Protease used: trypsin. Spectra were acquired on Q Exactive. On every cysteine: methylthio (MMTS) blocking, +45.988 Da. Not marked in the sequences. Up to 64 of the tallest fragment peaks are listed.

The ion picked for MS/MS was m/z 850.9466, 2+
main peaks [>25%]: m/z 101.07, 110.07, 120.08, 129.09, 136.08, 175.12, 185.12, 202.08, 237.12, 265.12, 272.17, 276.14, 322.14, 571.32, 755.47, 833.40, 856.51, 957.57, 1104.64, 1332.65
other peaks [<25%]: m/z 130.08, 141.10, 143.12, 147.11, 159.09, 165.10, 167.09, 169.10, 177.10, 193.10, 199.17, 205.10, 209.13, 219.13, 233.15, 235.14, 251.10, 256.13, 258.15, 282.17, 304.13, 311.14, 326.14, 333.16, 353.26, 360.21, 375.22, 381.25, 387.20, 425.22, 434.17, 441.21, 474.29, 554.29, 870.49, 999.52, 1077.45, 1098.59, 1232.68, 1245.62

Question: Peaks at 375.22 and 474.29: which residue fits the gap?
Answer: Gap of 99.07 observed, consistent with residue mass 99.07 for valine (V).

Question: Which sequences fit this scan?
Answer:
1. TYGFQFTTPALVVEK, probability 0.99

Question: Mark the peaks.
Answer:
101.07 immonium Q
120.08 immonium F
130.08 y(1)-NH3
136.08 immonium Y
141.10 int(PA-CO)
147.11 y(1)
169.10 int(PA)
177.10 int(GF-CO)
205.10 int(GF)
237.12 a(2)
258.15 y(2)-H2O
265.12 b(2)
304.13 b(3)-H2O
322.14 b(3)
333.16 int(GFQ)
375.22 y(3)
381.25 int(PALV)
474.29 y(4)
755.47 y(7)
856.51 y(8)
957.57 y(9)
1104.64 y(10)

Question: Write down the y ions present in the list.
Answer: y1, y3, y4, y7, y8, y9 and y10.

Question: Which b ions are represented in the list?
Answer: b2 and b3.

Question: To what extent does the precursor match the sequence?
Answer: Calculation gives m/z 850.9483, hence an error of -2.0 ppm.

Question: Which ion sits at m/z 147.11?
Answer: That's y(1) at m/z 147.11, in other words the last residue (K), charge 1+.